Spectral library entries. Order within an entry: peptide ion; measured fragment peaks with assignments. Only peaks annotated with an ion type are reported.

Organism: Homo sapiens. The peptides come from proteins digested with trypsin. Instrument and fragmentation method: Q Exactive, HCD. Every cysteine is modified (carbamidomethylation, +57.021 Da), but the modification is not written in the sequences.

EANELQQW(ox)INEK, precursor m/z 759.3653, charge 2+
687.345 ... 1000 "y(5)-H2O"
129.102 ... 302 "y(1)-H2O"
244.093 ... 247 "int(NE)"
426.161 ... 237 "b(4)-H2O"
390.198 ... 233 "y(3)"
297.119 ... 223 "b(3)-H2O"
961.469 ... 180 "y(7)"
1074.557 ... 173 "y(8)"
944.448 ... 165 "y(7)-NH3"
315.129 ... 160 "b(3)"
833.413 ... 126 "y(6)"
444.171 ... 120 "b(4)"
147.113 ... 118 "y(1)"
503.282 ... 102 "y(4)"
816.391 ... 94 "y(6)-NH3"
173.092 ... 90 "a(2)"
183.076 ... 89 "b(2)-H2O"
815.405 ... 87 "y(6)-H2O"
705.357 ... 81 "y(5)"
428.214 ... 77 "int(ANEL)"
357.176 ... 73 "int(NEL)"
943.458 ... 73 "y(7)-H2O"
102.055 ... 71 "a(1)"
539.246 ... 69 "b(5)-H2O"
226.082 ... 62 "int(NE-H2O)"
557.255 ... 60 "b(5)"
276.155 ... 60 "y(2)"
201.087 ... 55 "b(2)"
130.086 ... 53 "y(1)-NH3"
Est. probability: 90%

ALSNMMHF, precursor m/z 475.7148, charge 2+
157.133 ... 1000 "a(2)"
303.145 ... 611 "y(2)"
766.299 ... 427 "y(6)"
110.071 ... 332 "immonium H"
185.128 ... 229 "b(2)"
244.165 ... 193 "a(3)"
333.122 ... 169 "int(SNM)"
202.082 ... 136 "int(SN)"
434.185 ... 121 "y(3)"
269.106 ... 112 "int(MH)"
285.134 ... 82 "y(2)-H2O"
565.225 ... 76 "y(4)"
679.268 ... 75 "y(5)"
662.240 ... 40 "y(5)-NH3"
400.146 ... 38 "int(MMH)"
120.081 ... 35 "immonium F"
748.288 ... 34 "y(6)-H2O"
173.129 ... 31 "int(LS-CO)"
749.274 ... 30 "y(6)-NH3"
464.163 ... 28 "int(SNMM)"
104.053 ... 26 "immonium M"
241.112 ... 26 "int(MH-CO)"
201.123 ... 25 "int(LS)"
166.086 ... 24 "y(1)"
879.382 ... 22 "y(7)"
514.190 ... 21 "int(NMMH)"
272.160 ... 16 "b(3)"
377.130 ... 14 "int(NMM)"
246.091 ... 12 "int(NM)"
Est. probability: 99%